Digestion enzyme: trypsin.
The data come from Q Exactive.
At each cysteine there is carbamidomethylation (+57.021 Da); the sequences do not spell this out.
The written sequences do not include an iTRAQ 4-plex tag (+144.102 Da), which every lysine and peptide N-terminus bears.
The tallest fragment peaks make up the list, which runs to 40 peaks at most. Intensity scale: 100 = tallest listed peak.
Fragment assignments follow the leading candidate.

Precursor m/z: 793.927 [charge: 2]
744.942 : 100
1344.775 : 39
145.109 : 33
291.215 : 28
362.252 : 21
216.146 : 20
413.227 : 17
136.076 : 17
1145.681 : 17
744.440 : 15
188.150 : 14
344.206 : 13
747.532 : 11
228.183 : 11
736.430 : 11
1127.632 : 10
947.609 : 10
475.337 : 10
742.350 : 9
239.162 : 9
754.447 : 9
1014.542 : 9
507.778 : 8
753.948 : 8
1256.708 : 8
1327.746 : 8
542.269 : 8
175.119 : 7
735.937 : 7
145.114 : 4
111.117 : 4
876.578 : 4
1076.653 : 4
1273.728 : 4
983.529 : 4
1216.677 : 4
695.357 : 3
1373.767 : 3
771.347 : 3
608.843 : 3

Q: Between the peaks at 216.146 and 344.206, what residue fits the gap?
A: A residue mass of 128.059, that of glutamine (Q), matches the observed gap of 128.060.

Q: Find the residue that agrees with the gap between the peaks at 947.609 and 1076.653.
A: Gap 129.044: glutamate (E), residue mass 129.043.

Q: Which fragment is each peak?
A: 291.215 [y1]; 362.252 [y2]; 475.337 [y3]; 747.532 [y4]; 876.578 [y5]; 947.609 [y6]; 1076.653 [y7]; 216.146 [b1]; 344.206 [b2]; 1145.681 [y8-H3PO4]; 1273.728 [y9-H3PO4]; 413.227 [b3-H3PO4]; 542.269 [b4-H3PO4]; 742.350 [b6-H3PO4]; 1014.542 [b7-H3PO4]; 507.778 [b7-H3PO4^2]; 1127.632 [b8-H3PO4]; 188.150 [a1]; 744.942 [prec-H3PO4^2]; 145.109 [tag ion]

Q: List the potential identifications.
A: AQS[Phospho]EAEKLAK 99%

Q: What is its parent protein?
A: Moesin (Msn, P26041), residues 382 to 391.